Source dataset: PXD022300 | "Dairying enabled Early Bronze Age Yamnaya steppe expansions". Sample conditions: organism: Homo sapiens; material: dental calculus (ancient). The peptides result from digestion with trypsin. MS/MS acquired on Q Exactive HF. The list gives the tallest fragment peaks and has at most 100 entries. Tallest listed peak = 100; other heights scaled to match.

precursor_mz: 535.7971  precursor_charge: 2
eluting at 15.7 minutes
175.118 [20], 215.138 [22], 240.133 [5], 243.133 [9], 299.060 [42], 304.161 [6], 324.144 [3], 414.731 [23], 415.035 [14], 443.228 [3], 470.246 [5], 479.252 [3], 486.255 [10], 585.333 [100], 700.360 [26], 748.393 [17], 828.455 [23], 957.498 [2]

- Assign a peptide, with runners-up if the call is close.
  IEKDPALER
Est. probability: 99%

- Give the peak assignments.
  175.118 is y1 | 215.138 is a2 | 243.133 is b2 | 304.161 is y2 | 414.731 is y7++ | 470.246 is y8-H2O++ | 479.252 is y8++ | 486.255 is b4 | 585.333 is y5 | 700.360 is y6 | 828.455 is y7 | 957.498 is y8

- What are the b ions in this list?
  b2 and b4.

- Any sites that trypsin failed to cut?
  No cut occurred after K3, so the count is 1.

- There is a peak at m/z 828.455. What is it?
  m/z 828.455 is identified as y7, representing the last 7 residues (KDPALER), charge 1+.

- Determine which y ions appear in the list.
  y1, y2, y5, y6, y7 and y8.